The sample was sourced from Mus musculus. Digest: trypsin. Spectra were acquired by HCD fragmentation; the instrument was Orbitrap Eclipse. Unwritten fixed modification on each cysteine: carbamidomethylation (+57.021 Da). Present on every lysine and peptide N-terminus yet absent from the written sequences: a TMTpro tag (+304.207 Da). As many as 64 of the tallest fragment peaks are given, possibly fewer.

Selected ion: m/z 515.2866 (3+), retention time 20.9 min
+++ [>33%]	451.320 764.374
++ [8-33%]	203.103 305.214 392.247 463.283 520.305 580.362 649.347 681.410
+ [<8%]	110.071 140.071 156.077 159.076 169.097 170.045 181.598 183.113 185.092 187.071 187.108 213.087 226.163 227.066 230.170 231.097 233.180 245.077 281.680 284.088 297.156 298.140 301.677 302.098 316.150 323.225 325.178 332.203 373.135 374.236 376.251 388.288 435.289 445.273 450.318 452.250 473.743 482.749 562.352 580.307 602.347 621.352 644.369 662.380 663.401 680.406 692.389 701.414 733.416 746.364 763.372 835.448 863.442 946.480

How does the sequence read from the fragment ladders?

Precursor at m/z 515.2866 and 3+, hence neutral mass 1542.838 Da.

y ladder, read from the C-terminal end, beginning with water plus a proton (19.018):
y1 451.320: +432.302 = K(+304.21)
y2 580.362: +129.042 = E
y3 681.410: +101.048 = T
MH+ minus the last y ion: 862.44 = a gap that this step does not resolve

b series, N-terminal end first, starting from the mass of a proton (1.007):
b1 392.247: +391.240 = S with the terminal +304.21
b2 463.283: +71.036 = A
b3 520.305: +57.022 = G
b4 649.347: +129.042 = E
b5 764.374: +115.027 = D
b6 863.442: +99.068 = V
Step from the final b ion to the whole peptide (MH+ - H2O): 662.39 = a gap that this step does not resolve

It matches SAGEDVTEK, which is 1542.839 Da by calculation.

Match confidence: 99%
Fragment ions:
451.320: y1
226.163: y1++
580.362: y2
681.410: y3
392.247: b1
463.283: b2
520.305: b3
649.347: b4
764.374: b5
863.442: b6
562.352: y2-H2O
281.680: y2-H2O++
663.401: y3-H2O
332.203: y3-H2O++
445.273: b2-H2O
746.364: b5-H2O
946.480: b7-H2O
435.289: a2
621.352: a4
835.448: a6
159.076: internal GE-CO
187.071: internal GE
203.103: internal TE-CO
213.087: internal TE-H2O
227.066: internal ED-H2O
231.097: internal TE
245.077: internal ED
284.088: internal GED-H2O
298.140: internal DVT-H2O
302.098: internal GED
316.150: internal DVT
373.135: internal AGED
305.214: whole tag